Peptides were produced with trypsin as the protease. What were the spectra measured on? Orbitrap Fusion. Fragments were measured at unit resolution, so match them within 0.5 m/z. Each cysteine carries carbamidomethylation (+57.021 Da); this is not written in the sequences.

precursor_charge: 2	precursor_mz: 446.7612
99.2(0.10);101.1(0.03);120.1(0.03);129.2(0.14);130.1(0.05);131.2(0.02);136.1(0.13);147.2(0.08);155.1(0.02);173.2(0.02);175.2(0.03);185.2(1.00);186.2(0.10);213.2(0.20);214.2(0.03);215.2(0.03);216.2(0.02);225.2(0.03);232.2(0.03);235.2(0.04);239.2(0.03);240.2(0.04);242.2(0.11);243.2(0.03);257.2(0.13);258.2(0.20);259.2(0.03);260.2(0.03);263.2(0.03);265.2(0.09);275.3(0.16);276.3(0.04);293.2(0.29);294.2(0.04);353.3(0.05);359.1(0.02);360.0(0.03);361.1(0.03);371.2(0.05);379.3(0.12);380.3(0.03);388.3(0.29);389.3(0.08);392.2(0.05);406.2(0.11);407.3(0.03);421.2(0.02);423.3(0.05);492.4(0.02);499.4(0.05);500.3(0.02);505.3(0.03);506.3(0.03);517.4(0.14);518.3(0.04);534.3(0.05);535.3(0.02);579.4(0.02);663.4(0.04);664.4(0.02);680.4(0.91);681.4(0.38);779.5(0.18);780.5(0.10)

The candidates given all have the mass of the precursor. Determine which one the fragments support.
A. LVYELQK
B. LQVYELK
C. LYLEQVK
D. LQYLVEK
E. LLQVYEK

Answer A: LVYELQK. The counts of b and y ions that match are 9 for A, 6 for B, 2 for C, 5 for D and 3 for E.

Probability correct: 99%
Peak identities:
- 147.2: y1
- 275.3: y2
- 388.3: y3
- 517.4: y4
- 680.4: y5
- 779.5: y6
- 213.2: b2
- 505.3: b4
- 129.2: y1-H2O
- 257.2: y2-H2O
- 258.2: y2-NH3
- 371.2: y3-NH3
- 499.4: y4-H2O
- 663.4: y5-NH3
- 185.2: a2
- 136.1: immonium Y
- 389.3: y3 isotope
- 518.3: y4 isotope
- 664.4: y5-NH3 isotope
- 681.4: y5 isotope
- 780.5: y6 isotope